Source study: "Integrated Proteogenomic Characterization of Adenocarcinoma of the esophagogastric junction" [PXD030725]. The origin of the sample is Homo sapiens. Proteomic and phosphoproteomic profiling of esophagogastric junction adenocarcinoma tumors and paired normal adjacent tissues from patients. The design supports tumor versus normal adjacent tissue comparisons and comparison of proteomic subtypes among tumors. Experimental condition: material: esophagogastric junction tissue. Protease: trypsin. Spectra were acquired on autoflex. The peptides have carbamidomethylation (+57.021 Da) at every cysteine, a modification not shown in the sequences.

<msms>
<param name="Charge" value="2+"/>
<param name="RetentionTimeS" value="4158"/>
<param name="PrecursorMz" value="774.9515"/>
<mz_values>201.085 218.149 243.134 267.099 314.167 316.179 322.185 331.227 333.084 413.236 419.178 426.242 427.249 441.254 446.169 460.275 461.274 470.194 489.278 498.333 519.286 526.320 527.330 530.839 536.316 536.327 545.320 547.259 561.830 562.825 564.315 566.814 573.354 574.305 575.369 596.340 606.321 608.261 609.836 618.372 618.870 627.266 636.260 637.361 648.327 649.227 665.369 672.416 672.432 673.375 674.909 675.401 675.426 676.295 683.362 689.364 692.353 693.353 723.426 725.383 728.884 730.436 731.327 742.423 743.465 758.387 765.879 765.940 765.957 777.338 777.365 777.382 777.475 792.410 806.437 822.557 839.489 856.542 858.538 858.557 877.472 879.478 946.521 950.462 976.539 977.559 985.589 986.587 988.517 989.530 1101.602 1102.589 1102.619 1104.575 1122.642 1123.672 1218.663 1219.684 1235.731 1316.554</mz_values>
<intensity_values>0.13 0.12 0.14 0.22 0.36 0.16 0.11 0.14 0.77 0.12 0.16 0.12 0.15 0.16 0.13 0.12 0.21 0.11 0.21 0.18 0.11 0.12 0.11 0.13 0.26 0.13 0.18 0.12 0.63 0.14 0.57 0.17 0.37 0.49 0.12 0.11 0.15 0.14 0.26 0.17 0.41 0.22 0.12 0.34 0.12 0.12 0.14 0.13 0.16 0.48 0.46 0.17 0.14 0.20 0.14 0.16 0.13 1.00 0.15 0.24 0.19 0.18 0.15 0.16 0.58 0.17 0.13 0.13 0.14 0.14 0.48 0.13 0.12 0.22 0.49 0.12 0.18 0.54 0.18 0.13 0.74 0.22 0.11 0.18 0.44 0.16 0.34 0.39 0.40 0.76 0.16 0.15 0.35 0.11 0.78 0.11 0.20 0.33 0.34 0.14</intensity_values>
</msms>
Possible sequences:
  AEILHEIAVLELAK (confident, 99%)
Modifications: none | Formula: C71H121N17O21 | Calculated monoisotopic mass: 1547.8923 Da | Mass error: -2.5 ppm | Intensity explained: 43% | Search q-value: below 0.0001 | Species: Homo sapiens | Neutral mass: 1547.888 Da
Marked peaks:
201.085  b2
218.149  y2
243.134  internal EI
314.167  b3
331.227  y3
413.236  internal EIAV
427.249  b4
460.275  y4
536.316  b10-18^2+
545.320  b10^2+
561.830  y10^2+
564.315  b5
573.354  y5
609.836  b11^2+
618.372  y11^2+
672.432  y6
674.909  y12^2+
693.353  b6
730.436  y13-18^2+
743.465  y7
765.940  parent-18^2+
806.437  b7
856.542  y8
877.472  b8
976.539  b9
985.589  y9
986.587  y9 isotope
1122.642  y10
1218.663  b11
1235.731  y11